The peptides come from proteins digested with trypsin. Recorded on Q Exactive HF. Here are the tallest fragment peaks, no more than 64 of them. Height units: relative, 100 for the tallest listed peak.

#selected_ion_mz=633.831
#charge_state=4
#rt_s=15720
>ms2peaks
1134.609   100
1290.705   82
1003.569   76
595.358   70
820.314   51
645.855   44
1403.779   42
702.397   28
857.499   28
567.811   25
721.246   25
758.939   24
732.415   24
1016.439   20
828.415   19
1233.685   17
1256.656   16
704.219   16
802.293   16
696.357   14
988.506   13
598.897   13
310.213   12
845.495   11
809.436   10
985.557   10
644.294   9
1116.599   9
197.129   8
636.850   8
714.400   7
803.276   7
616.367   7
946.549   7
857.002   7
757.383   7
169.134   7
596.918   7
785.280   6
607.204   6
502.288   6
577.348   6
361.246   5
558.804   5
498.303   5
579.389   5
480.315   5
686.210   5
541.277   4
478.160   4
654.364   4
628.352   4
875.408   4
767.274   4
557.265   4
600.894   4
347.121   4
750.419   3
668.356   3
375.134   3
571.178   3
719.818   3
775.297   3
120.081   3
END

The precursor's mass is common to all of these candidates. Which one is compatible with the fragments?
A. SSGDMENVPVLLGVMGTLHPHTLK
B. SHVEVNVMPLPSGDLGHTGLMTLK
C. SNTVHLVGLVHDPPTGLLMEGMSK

Which one? A, SSGDMENVPVLLGVMGTLHPHTLK.

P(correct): 99%
Labelled peaks: y3+ +TLK at 361.246, y4+ +H at 498.303, y5+ +P at 595.358, y6+ +H at 732.415, y7+ +L at 845.495, y8+ +T at 946.549, y9+ +G at 1003.569, y9++ at 502.288, y10+ +M at 1134.609, y10++ at 567.811, y11+ +V at 1233.685, y12+ +G at 1290.705, y12++ at 645.855, y13+ +L at 1403.779, y13++ at 702.397, y14++ +L at 758.939, y16++ +PV at 857.002, b4+ at 347.121, b5+ +M at 478.160, b6+ +E at 607.204, b7+ +N at 721.246, b8+ +V at 820.314, b10+ +PV at 1016.439, y5-H2O+ at 577.348, y6-H2O+ at 714.400, y9-H2O+ at 985.557, y10-H2O+ at 1116.599, y10-H2O++ at 558.804, y12-H2O++ at 636.850, y14-NH3++ at 750.419, b7-NH3+ at 704.219, internal VP-CO at 169.134, internal VP at 197.129, internal PVL at 310.213, internal MEN at 375.134, internal PVLLGV at 579.389